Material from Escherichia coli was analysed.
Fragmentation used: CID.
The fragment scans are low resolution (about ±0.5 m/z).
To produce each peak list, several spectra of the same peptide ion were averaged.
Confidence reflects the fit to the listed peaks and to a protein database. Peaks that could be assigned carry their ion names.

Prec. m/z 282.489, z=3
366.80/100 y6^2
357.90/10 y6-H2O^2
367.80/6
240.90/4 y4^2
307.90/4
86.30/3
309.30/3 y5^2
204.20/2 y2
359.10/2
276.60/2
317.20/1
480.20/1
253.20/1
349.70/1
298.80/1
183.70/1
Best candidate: IDHYLGK (firm)
Monoisotopic mass: 844.4443 Da; Share of listed intensity explained: 83%; Bonds covered: 4 of 6; Source protein: Glucose-6-phosphate 1-dehydrogenase (zwf, P0AC53); Residues: 175-181; Stretches of unproven order: Y4-L5, G6-K7